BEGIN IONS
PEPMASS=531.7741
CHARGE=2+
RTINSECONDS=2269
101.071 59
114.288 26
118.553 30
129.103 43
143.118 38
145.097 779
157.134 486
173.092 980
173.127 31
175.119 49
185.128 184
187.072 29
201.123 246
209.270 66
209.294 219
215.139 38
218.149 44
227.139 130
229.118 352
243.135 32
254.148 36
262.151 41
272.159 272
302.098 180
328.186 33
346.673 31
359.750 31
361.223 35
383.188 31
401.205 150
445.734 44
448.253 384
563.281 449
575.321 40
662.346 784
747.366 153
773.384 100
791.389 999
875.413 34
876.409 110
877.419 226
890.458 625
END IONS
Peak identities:
y7: 791.389
b2: 173.092
y6: 662.346
a2: 145.097
y8: 890.458
y5: 563.281
y4: 448.253
int(VE): 229.118
b3: 272.159
int(VE-CO): 201.123
b4: 401.205
y7-H2O: 773.384
y1: 175.119
y8++: 445.734
y2: 262.151
b3-H2O: 254.148
y3: 361.223
int(VEV): 328.186
b4-H2O: 383.188
Call: TAVEVDSVSR
Conf.: firm, 99%
Other contenders: none found
Chemical formula: C43H75N13O18; Calculated mass: 1061.5353 Da; Matched intensity: 74%; Bonds covered: 8 of 9; Protein's organism: Liquorilactobacillus hordei; Order taken from the database: T1-A2

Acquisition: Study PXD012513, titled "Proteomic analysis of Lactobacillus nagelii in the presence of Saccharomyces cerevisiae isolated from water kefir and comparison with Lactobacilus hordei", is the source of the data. Recorded for this sample: organism: Liquorilactobacillus hordei; strain: TMW 1.1822; material: whole culture cells; treatment: none (single culture); time: 10 hour; medium: water kefir medium. Digestion protease: trypsin. The spectra come from Q Exactive HF, and fragmentation was by HCD.